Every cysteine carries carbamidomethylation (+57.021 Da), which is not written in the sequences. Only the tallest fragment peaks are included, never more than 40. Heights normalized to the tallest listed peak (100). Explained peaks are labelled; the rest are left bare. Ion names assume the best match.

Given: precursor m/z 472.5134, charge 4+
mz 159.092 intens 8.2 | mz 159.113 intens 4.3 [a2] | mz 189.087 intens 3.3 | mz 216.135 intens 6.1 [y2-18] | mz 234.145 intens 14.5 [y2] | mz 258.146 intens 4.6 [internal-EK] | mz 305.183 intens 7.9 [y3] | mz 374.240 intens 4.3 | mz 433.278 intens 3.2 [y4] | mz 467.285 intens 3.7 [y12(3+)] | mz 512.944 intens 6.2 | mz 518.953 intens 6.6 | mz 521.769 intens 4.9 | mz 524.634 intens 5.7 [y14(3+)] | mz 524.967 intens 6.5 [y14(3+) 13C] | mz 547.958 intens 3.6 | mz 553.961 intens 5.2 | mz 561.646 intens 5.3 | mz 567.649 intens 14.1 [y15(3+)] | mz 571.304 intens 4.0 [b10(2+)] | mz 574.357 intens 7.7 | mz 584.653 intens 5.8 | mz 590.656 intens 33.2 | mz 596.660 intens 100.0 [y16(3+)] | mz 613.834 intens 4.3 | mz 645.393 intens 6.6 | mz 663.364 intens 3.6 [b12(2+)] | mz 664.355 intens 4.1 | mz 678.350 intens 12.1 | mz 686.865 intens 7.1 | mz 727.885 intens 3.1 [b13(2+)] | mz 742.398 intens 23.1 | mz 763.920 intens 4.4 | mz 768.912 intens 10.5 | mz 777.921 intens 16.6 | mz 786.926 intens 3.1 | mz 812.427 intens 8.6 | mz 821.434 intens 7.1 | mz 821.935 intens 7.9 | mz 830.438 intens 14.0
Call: VSEGDRLRVELAEKASK
Posterior probability: 0.99
PTMs: none
Calculated monoisotopic mass: 1886.0221 Da
Error: +1.2 ppm
Intensity explained: 45%
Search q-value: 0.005
Measured neutral mass: 1886.024 Da
Residues the ladder does not order: G4-D5, R6-E10, L11-A12, S16-K17

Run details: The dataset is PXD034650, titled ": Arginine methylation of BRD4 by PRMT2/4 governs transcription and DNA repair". Sample: Homo sapiens. Experimental condition: strain: HEK293T; material: Myc-BRD4 immunoprecipitate gel band; genotype: overexpression of Myc-BRD4. Digestion protease: trypsin. Note that the data were acquired on Orbitrap Fusion Lumos with HCD fragmentation.